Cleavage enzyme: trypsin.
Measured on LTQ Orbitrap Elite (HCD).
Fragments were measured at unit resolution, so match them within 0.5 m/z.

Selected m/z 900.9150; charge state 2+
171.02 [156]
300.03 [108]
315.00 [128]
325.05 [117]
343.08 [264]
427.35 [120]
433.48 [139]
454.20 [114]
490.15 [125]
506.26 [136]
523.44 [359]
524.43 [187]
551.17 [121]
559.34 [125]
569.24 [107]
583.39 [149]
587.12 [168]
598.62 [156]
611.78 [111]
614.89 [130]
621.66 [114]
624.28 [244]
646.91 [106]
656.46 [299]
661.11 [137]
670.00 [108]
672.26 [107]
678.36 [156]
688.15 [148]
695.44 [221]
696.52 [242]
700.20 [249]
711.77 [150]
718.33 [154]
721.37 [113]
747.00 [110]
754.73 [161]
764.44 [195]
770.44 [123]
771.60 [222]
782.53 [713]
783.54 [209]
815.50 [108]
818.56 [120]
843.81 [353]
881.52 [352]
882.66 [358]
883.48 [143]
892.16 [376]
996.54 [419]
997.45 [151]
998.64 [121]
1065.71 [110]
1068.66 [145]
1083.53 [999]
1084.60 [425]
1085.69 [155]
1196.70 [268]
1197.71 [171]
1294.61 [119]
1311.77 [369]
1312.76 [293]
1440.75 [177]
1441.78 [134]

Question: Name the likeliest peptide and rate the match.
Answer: {"DGSTEDLSDVSATGYRK": "99%"}

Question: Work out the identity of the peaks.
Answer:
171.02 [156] ?
300.03 [108] ?
315.00 [128] ?
325.05 [117] ?
343.08 [264] b4-H2O
427.35 [120] ?
433.48 [139] ?
454.20 [114] ?
490.15 [125] b5
506.26 [136] ?
523.44 [359] y4
524.43 [187] ?
551.17 [121] ?
559.34 [125] ?
569.24 [107] ?
583.39 [149] ?
587.12 [168] ?
598.62 [156] ?
611.78 [111] ?
614.89 [130] ?
621.66 [114] ?
624.28 [244] y5
646.91 [106] ?
656.46 [299] y12^2+
661.11 [137] ?
670.00 [108] ?
672.26 [107] ?
678.36 [156] ?
688.15 [148] ?
695.44 [221] y6
696.52 [242] ?
700.20 [249] ?
711.77 [150] ?
718.33 [154] b7
721.37 [113] ?
747.00 [110] ?
754.73 [161] ?
764.44 [195] y7-H2O
770.44 [123] ?
771.60 [222] y14^2+
782.53 [713] y7
783.54 [209] y7 M+1
815.50 [108] ?
818.56 [120] ?
843.81 [353] y16^2+
881.52 [352] y8
882.66 [358] ?
883.48 [143] ?
892.16 [376] prec-H2O^2+
996.54 [419] y9
997.45 [151] y9 M+1
998.64 [121] ?
1065.71 [110] ?
1068.66 [145] ?
1083.53 [999] y10
1084.60 [425] y10 M+1
1085.69 [155] ?
1196.70 [268] y11
1197.71 [171] y11 M+1
1294.61 [119] ?
1311.77 [369] y12
1312.76 [293] y12 M+1
1440.75 [177] y13
1441.78 [134] y13 M+1